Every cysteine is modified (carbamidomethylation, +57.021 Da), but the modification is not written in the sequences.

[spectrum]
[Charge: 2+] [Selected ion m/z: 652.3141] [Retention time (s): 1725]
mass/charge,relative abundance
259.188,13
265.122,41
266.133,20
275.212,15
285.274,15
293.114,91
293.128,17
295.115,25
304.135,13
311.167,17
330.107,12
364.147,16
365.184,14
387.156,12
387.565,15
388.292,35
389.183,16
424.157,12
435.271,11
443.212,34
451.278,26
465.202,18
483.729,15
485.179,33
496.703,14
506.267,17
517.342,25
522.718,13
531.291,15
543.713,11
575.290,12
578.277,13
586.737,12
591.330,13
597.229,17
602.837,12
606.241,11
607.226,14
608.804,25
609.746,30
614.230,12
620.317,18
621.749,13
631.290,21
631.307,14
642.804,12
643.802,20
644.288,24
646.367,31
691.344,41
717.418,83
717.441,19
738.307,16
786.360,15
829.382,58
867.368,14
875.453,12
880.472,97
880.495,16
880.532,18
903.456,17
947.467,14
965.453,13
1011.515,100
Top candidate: YEMYAEELKK, 0.99
Modifications: none
Error: -2.3 ppm
Share of listed intensity explained: 40%
Bonds covered: 7 of 9
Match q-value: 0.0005
Observed mass: 1302.614 Da
Peak annotations:
m/z 265.12: a2
m/z 275.21: y2
m/z 293.11: b2
m/z 388.29: y3
m/z 424.16: b3
m/z 443.21: int(AEEL)
m/z 506.27: y8++
m/z 517.34: y4
m/z 643.80: parent-NH3++
m/z 646.37: y5
m/z 717.42: y6
m/z 880.47: y7
m/z 1011.52: y8

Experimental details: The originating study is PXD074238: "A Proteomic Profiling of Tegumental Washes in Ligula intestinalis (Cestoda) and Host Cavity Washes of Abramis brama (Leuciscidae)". Conditions of this sample: extract: PBS wash with protease inhibitors. Enzyme: trypsin. The measurements were made on timsTOF Pro.